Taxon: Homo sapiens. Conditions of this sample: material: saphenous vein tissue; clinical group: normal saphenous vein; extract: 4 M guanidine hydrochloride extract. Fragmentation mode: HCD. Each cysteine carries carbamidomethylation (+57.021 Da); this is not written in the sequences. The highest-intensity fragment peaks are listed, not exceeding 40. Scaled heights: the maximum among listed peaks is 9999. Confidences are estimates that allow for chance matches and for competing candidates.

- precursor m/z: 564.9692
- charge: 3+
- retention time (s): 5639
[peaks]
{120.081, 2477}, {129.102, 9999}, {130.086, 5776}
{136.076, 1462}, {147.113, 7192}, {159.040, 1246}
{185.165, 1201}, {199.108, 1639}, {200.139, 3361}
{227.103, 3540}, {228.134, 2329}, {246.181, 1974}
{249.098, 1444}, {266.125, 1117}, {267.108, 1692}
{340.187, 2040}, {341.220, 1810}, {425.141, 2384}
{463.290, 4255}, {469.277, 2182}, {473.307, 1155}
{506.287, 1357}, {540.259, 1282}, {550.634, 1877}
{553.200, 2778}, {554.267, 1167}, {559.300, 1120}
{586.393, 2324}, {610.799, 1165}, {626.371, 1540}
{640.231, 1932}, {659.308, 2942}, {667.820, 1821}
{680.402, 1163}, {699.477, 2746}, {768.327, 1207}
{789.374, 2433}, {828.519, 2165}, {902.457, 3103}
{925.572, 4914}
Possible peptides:
1. (+43.01)-DEHQSKPEILNLVK - 99%
Formula: C73H121N21O25
Precursor mass error: +0.9 ppm
Matched intensity: 82%
From protein: Collagen alpha-3(VI) chain (COL6A3, P12111)
Precursor neutral mass: 1691.886 Da
Assigned peaks: [(147.11, "y1 +K"), (246.18, "y2 +V"), (473.31, "y4 +NL"), (586.39, "y5 +L"), (699.48, "y6 +I"), (828.52, "y7 +E"), (925.57, "y8 +P"), (463.29, "y8(2+)"), (469.28, "y12(3+)"), (159.04, "b1 +(+43.01)-D"), (425.14, "b3 +EH"), (553.20, "b4 +Q"), (640.23, "b5 +S"), (768.33, "b6 +K"), (610.80, "b10(2+)"), (667.82, "b11(2+) +N"), (129.10, "y1-H2O"), (130.09, "y1-NH3"), (626.37, "y11-NH3(2+)"), (659.31, "b11-NH3(2+)"), (199.11, "PE-CO internal"), (200.14, "LN-CO internal"), (227.10, "PE internal"), (228.13, "LN internal"), (249.10, "EH-H2O internal"), (266.13, "HQ internal"), (267.11, "EH internal"), (340.19, "PEI internal"), (341.22, "ILN internal"), (680.40, "PEILNL internal")]